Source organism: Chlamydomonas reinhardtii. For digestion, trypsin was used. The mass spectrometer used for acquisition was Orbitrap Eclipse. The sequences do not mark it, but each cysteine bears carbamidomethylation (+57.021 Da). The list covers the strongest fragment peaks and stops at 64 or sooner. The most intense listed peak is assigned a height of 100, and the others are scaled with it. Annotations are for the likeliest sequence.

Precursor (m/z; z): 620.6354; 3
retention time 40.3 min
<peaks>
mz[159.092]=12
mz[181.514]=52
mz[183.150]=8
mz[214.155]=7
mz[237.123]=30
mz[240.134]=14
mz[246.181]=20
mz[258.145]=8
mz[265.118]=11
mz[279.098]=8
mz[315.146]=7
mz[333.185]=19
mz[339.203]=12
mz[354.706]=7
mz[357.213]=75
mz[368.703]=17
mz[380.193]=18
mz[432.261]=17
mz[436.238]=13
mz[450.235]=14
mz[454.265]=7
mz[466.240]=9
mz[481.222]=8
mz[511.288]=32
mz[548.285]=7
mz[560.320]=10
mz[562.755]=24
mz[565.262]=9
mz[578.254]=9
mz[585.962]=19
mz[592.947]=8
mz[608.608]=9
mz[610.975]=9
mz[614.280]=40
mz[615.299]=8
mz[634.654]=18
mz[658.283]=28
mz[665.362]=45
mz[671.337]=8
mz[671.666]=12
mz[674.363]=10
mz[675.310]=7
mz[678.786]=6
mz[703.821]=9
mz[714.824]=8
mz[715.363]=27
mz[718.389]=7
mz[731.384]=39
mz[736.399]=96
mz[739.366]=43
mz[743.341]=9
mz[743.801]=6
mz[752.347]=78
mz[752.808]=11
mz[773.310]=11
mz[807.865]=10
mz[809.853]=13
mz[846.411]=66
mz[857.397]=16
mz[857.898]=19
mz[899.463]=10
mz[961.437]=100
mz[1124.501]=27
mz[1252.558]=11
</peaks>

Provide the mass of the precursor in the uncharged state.
1858.884 Da, from (m/z − 1.00728) × 3.

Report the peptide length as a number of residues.
It contains 17 residues.

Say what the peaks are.
y2	246.181
y3	432.261
y4	560.320
y5	674.363
y6	731.384
y7	846.411
y8	961.437
y8^2	481.222
y9	1124.501
y9^2	562.755
y11	1252.558
y12^2	675.310
y13^2	703.821
y14^2	752.347
b2	258.145
b3	357.213
b4	454.265
b5	511.288
b7	665.362
b7^2	333.185
b8	736.399
b8^2	368.703
b9	899.463
b9^2	450.235
b11^2	565.262
b14^2	714.824
b15^2	807.865
b16^2	857.397
y14-H2O^2	743.341
b2-H2O	240.134
b3-H2O	339.203
b8-H2O	718.389
int(YD)	279.098
int(QW)	315.146
int(PGPGA)	380.193
W immonium	159.092
b16^2 iso1	857.898

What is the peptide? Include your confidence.
KEVPGPGAYDDGNQWVK, 99%

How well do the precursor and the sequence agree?
From the calculated m/z, 620.6356, an error of -0.3 ppm follows.

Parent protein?
Uncharacterized protein (CHLRE_09g415650v5, A0A2K3DFZ1), residues 105 to 121.

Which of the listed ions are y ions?
y2, y3, y4, y5, y6, y7, y8, y9, y11, y12, y13 and y14.

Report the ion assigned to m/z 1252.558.
The identity of the m/z 1252.558 peak is y11: the last 11 residues (GAYDDGNQWVK), charge 1+.